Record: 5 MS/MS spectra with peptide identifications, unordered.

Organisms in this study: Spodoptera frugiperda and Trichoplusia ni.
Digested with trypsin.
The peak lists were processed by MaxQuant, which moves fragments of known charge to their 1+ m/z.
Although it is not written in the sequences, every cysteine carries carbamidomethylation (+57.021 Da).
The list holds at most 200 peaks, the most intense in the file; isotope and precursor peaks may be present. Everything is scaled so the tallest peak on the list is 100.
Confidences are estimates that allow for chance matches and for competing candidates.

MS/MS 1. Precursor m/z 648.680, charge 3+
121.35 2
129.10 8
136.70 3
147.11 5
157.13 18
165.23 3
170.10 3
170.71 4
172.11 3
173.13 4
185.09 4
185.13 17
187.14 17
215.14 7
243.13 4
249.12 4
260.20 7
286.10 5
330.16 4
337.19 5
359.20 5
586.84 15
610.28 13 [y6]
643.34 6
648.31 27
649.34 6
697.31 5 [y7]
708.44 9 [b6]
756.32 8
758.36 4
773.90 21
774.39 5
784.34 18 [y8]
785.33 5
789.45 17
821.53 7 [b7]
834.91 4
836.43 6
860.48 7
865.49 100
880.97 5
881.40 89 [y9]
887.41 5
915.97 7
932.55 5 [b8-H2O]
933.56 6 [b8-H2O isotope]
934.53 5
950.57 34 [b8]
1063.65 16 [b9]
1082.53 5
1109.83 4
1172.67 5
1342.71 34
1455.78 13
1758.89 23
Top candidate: KPLQQILELPSSSSSSSR
Certainty: 0.90
Bonds covered: 7 of 17

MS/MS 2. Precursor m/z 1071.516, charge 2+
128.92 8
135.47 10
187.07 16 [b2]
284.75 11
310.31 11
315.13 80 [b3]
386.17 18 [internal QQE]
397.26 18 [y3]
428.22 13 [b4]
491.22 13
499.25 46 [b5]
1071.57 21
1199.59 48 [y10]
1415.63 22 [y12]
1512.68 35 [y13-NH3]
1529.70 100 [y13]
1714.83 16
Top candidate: GEQIAINTDGQQESSWHIK via the M+1 peak
Certainty: 0.90
Bonds covered: 8 of 18

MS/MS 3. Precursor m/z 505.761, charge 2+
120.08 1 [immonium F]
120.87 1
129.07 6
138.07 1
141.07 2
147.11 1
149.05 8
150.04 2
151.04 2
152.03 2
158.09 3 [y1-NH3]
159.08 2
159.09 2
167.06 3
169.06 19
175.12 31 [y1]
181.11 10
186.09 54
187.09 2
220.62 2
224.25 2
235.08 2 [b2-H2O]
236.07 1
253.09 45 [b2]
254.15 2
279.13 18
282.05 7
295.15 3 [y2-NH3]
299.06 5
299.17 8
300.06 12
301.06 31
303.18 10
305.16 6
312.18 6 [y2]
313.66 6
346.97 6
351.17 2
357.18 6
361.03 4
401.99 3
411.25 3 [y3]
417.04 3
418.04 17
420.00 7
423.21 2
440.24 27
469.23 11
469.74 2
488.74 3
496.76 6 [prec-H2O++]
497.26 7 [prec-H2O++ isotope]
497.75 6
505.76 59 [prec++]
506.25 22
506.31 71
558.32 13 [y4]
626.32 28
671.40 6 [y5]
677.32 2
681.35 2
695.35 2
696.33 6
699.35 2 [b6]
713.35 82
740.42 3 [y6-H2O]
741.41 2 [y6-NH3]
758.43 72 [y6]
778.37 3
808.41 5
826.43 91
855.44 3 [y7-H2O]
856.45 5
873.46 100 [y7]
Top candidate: HDSLFVHR
Certainty: 0.99
Bonds covered: 7 of 7
Peptide ends: one end was not made by the enzyme

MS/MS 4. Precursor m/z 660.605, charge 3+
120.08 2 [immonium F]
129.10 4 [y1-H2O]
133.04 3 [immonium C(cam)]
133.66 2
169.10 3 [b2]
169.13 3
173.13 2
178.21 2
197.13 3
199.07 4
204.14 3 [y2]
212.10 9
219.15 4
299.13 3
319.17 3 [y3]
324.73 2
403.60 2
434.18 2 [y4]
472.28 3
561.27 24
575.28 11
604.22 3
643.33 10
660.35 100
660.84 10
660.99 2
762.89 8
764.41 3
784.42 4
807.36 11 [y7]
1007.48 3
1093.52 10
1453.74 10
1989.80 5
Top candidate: APAYHQCANCPFEDN[Deamidated]GK
Certainty: 0.90
Bonds covered: 5 of 16

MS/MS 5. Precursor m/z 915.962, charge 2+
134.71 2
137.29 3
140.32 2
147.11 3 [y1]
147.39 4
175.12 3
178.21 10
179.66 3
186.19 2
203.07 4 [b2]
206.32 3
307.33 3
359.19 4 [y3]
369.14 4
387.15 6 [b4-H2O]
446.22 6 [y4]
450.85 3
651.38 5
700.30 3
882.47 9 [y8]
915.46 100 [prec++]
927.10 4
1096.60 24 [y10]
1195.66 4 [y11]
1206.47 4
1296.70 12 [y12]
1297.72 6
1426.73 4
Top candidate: SDTTETVTITHVVSPDK via the M+1 peak
Certainty: 0.99
Bonds covered: 8 of 16